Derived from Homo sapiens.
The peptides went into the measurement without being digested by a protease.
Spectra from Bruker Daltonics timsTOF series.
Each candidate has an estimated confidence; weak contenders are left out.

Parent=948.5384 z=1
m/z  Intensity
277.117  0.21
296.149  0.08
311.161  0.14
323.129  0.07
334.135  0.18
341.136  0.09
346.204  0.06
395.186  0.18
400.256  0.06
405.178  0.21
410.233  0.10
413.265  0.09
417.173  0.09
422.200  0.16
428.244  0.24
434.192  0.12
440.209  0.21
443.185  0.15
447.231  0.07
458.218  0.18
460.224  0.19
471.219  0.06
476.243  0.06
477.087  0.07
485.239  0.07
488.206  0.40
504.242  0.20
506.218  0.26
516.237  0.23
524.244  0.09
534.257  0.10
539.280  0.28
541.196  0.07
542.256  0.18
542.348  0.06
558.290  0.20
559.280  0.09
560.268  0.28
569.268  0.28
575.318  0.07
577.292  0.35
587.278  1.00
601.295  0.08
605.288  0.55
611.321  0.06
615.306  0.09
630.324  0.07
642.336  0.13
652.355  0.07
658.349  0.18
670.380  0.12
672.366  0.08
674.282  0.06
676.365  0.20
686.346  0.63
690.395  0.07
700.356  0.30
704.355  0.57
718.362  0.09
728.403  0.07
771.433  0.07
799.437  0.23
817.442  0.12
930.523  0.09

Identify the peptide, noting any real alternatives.
FEGATVVIL
Confidence: 99%

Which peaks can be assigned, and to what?
m/z 277.117: b2
m/z 334.135: b3
m/z 405.178: b4
m/z 506.218: b5
m/z 605.288: b6
m/z 704.355: b7
m/z 817.442: b8
m/z 488.206: b5-H2O
m/z 587.278: b6-H2O
m/z 686.346: b7-H2O
m/z 799.437: b8-H2O
m/z 577.292: a6
m/z 676.365: a7
m/z 930.523: precursor-H2O

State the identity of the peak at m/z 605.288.
mz=605.288; ion=b6; description=the first 6 residues (FEGATV), charge 1+

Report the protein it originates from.
Protein AAR2 homolog (AAR2, Q9Y312), residues 16 to 24.

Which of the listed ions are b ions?
b2, b3, b4, b5, b6, b7 and b8.

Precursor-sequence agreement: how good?
A theoretical m/z of 948.5401 puts the error at -1.7 ppm.